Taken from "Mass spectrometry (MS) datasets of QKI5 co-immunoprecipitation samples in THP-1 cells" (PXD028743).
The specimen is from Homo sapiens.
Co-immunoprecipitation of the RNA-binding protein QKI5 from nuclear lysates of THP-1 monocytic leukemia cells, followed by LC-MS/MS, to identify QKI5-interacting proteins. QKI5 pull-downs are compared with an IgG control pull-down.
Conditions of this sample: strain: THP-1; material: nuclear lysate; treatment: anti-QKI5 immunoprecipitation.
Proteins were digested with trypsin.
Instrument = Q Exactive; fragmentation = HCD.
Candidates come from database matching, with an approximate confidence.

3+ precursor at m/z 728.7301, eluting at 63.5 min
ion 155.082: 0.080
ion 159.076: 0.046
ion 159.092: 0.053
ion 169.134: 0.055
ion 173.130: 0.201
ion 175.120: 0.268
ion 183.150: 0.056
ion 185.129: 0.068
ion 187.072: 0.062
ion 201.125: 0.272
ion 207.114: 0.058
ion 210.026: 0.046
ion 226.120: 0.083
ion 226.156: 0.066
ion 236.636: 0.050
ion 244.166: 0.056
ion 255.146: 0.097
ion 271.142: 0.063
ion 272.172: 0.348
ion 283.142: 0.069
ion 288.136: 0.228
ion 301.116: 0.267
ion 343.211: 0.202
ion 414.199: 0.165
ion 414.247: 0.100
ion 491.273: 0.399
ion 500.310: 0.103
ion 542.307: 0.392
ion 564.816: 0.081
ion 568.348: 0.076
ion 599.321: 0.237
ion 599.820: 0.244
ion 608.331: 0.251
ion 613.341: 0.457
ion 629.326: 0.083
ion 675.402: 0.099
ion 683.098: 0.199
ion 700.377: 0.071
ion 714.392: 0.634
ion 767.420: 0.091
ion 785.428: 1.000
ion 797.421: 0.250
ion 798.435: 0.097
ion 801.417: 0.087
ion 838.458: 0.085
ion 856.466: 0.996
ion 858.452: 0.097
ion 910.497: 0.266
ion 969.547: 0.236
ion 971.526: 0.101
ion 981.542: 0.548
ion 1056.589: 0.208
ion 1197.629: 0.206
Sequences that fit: {"DANIKSPALAFSLAATAQAAPR": "high, 99%"}
Share of listed intensity explained: 83%
Cleavages seen: 18 of 21
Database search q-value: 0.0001
From protein: KH domain-containing RNA-binding protein QKI (QKI, Q96PU8)
Residues: 206-227
Taxon: Homo sapiens
Observed mass: 2183.168 Da
Ion assignments:
ion 155.082: 0.080 <n/a>
ion 159.076: 0.046 <a2>
ion 159.092: 0.053 <n/a>
ion 169.134: 0.055 <n/a>
ion 173.130: 0.201 <int SL-CO>
ion 175.120: 0.268 <y1>
ion 183.150: 0.056 <n/a>
ion 185.129: 0.068 <int AL>
ion 187.072: 0.062 <b2>
ion 201.125: 0.272 <int SL>
ion 207.114: 0.058 <n/a>
ion 210.026: 0.046 <n/a>
ion 226.120: 0.083 <n/a>
ion 226.156: 0.066 <n/a>
ion 236.636: 0.050 <n/a>
ion 244.166: 0.056 <n/a>
ion 255.146: 0.097 <y2-NH3>
ion 271.142: 0.063 <int AQA>
ion 272.172: 0.348 <y2>
ion 283.142: 0.069 <n/a>
ion 288.136: 0.228 <n/a>
ion 301.116: 0.267 <b3>
ion 343.211: 0.202 <y3>
ion 414.199: 0.165 <b4>
ion 414.247: 0.100 <y4>
ion 491.273: 0.399 <b10^2>
ion 500.310: 0.103 <n/a>
ion 542.307: 0.392 <y5>
ion 564.816: 0.081 <b11^2>
ion 568.348: 0.076 <n/a>
ion 599.321: 0.237 <b12-H2O^2>
ion 599.820: 0.244 <b12-NH3^2>
ion 608.331: 0.251 <b12^2>
ion 613.341: 0.457 <y6>
ion 629.326: 0.083 <b6>
ion 675.402: 0.099 <n/a>
ion 683.098: 0.199 <n/a>
ion 700.377: 0.071 <b14^2>
ion 714.392: 0.634 <y7>
ion 767.420: 0.091 <y8-H2O>
ion 785.428: 1.000 <y8>
ion 797.421: 0.250 <b8>
ion 798.435: 0.097 <n/a>
ion 801.417: 0.087 <n/a>
ion 838.458: 0.085 <y9-H2O>
ion 856.466: 0.996 <y9>
ion 858.452: 0.097 <n/a>
ion 910.497: 0.266 <b9>
ion 969.547: 0.236 <y10>
ion 971.526: 0.101 <n/a>
ion 981.542: 0.548 <b10>
ion 1056.589: 0.208 <y11>
ion 1197.629: 0.206 <b12-H2O>